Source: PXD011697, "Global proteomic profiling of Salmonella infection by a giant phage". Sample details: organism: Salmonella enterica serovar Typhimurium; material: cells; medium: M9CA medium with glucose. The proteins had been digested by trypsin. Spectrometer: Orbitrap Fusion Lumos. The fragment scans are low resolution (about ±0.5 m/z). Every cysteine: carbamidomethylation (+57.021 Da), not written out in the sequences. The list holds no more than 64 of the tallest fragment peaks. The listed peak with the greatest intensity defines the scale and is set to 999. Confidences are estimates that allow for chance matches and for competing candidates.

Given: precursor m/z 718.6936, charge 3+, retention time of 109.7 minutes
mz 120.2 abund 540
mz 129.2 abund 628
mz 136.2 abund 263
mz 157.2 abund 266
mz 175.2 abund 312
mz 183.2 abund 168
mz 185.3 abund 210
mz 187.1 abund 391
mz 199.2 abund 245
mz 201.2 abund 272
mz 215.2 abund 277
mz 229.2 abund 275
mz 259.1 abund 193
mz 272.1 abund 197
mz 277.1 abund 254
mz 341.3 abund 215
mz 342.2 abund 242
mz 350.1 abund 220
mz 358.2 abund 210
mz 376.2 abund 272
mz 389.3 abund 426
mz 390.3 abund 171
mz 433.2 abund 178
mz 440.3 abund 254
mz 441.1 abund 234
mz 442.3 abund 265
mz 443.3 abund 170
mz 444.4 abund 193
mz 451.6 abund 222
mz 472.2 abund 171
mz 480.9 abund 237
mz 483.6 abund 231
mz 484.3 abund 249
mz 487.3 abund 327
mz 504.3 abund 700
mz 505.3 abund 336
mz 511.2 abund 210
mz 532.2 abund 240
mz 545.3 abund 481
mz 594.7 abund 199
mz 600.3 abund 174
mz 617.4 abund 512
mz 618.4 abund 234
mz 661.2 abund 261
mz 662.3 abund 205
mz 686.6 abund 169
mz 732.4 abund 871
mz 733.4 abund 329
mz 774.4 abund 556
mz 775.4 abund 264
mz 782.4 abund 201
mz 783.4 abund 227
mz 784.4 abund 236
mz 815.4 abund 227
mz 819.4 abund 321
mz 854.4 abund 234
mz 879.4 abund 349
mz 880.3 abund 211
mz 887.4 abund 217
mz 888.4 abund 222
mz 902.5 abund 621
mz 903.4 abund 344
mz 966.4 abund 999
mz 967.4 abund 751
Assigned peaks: y1 = 175.2, y3 = 389.3, y4 = 504.3, y5 = 617.4, y6 = 732.4, y7 = 879.4, y7^2 = 440.3, y8 = 966.4, b4 = 433.2, b5 = 532.2, b6 = 661.2, b7 = 774.4, b8 = 887.4, a2 = 129.2, b2 or y1-18 = 157.2, y5 isotope = 618.4, y6 isotope = 733.4, b7 isotope = 775.4, y7 isotope = 880.3, y8 isotope = 967.4
Call: GVEM(ox)VEILSTLSM(ox)DIDTLR (low); or GVEM(ox)VEILSTLSM(ox)DLDTLR (low)
Neutral mass: 2153.059 Da